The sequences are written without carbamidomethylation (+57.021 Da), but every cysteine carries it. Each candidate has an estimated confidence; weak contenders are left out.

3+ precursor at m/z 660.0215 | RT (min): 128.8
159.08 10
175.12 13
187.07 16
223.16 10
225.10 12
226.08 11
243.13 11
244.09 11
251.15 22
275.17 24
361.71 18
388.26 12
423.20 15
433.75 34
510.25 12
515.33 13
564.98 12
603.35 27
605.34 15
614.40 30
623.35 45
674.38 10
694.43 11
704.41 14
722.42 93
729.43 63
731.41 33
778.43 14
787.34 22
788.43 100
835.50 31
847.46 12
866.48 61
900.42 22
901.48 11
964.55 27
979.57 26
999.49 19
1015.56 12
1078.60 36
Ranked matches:
1. DAVHSYGGIVLHDVINIR, 0.99
Modified residues: none | Formula: C88H140N26O26 | Share of listed intensity explained: 37% | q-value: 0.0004 | Source protein: 2-nitropropane dioxygenase (nppD, Q1LRW8) | Position in protein: 122-139 | Termini: one end was not made by the enzyme | Order taken from the database: D1-A2, S5-G8, I15-I17
Annotated peaks:
159.08 10 a(2)
175.12 13 y(1)
187.07 16 b(2)
223.16 10 ?
225.10 12 ?
226.08 11 ?
243.13 11 ?
244.09 11 ?
251.15 22 ?
275.17 24 ?
361.71 18 ?
388.26 12 ?
423.20 15 b(4)
433.75 34 y(7)++
510.25 12 ?
515.33 13 y(4)
564.98 12 y(15)+++
603.35 27 ?
605.34 15 ?
614.40 30 y(5)
623.35 45 ?
674.38 10 ?
694.43 11 ?
704.41 14 ?
722.42 93 ?
729.43 63 y(6)
731.41 33 ?
778.43 14 y(14)++
787.34 22 b(8)
788.43 100 ?
835.50 31 ?
847.46 12 ?
866.48 61 y(7)
900.42 22 b(9)
901.48 11 ?
964.55 27 ?
979.57 26 y(8)
999.49 19 b(10)
1015.56 12 ?
1078.60 36 ?

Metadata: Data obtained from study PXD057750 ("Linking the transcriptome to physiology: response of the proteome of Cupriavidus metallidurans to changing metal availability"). Source species: Cupriavidus metallidurans CH34. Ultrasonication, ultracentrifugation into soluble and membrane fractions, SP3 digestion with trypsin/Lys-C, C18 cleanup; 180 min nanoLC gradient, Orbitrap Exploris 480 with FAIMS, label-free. Conditions of this sample: medium: Tris-buffered mineral salt medium with sodium gluconate. Cleaved with trypsin. Measured on Orbitrap Exploris 480 (HCD).